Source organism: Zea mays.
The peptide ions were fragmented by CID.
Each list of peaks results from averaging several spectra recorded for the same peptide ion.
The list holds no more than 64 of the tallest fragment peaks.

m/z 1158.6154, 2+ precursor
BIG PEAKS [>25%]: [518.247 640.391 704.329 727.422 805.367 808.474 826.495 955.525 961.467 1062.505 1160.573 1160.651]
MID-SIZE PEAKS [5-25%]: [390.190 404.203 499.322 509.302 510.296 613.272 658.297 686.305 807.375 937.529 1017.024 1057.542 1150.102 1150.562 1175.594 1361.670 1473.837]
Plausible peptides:
1. LATLGALSVEWLTGVTWQDAGK (confidence 0.99)
Elemental formula: C106H166N26O32
Theoretical neutral mass: 2315.2161 Da
Cleavages seen: 11 of 21
Order not shown by the fragments: L1-L7, G14-V15, D19-K22
Fragment assignments: 390.190 (y(4)+), 509.302 (b(6)-H2O+), 518.247 (y(5)+), 640.391 (b(7)+), 686.305 (y(6)-H2O+), 704.329 (y(6)+), 727.422 (b(8)+), 805.367 (y(7)+), 808.474 (b(9)-H2O+), 826.495 (b(9)+), 937.529 (b(10)-H2O+), 955.525 (b(10)+), 961.467 (y(9)+), 1057.542 (y(20)-H2O++), 1062.505 (y(10)+), 1150.102 (precursor-NH3++), 1175.594 (y(11)+), 1361.670 (y(12)+)